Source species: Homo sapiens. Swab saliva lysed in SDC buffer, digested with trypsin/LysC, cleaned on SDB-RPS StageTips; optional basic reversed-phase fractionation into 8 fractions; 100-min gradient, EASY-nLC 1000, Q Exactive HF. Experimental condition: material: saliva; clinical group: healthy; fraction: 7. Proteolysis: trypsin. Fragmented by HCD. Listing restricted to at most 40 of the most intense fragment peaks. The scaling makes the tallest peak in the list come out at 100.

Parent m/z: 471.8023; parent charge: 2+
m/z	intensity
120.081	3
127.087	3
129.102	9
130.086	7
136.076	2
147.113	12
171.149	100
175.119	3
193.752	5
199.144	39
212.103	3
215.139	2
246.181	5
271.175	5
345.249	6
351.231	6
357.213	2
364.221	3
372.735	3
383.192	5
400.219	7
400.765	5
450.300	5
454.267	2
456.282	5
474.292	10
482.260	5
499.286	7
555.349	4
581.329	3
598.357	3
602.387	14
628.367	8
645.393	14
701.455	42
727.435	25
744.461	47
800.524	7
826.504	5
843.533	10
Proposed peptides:
1. [+43.0058]-VVVKEVVK (0.85)
2. VVVK[+43.0058]EVVK (0.10)
Localization is not certain.
Modified residues: carbamylation on the N-terminus
Elemental formula: C43H79N11O12
Theoretical neutral mass: 941.5910 Da
From protein: Envoplakin (EVPL, Q92817)
Protein's organism: Homo sapiens
Assignments (best match):
120.081	3	?
127.087	3	?
129.102	9	y(1)-H2O
130.086	7	y(1)-NH3
136.076	2	?
147.113	12	y(1)
171.149	100	?
175.119	3	?
193.752	5	?
199.144	39	?
212.103	3	?
215.139	2	?
246.181	5	y(2)
271.175	5	?
345.249	6	y(3)
351.231	6	y(6)²⁺
357.213	2	internal VKE
364.221	3	?
372.735	3	?
383.192	5	?
400.219	7	?
400.765	5	y(7)²⁺
450.300	5	?
454.267	2	?
456.282	5	y(4)-H2O
474.292	10	y(4)
482.260	5	?
499.286	7	?
555.349	4	?
581.329	3	b(5)-NH3
598.357	3	b(5)
602.387	14	y(5)
628.367	8	?
645.393	14	?
701.455	42	y(6)
727.435	25	?
744.461	47	?
800.524	7	y(7)
826.504	5	?
843.533	10	?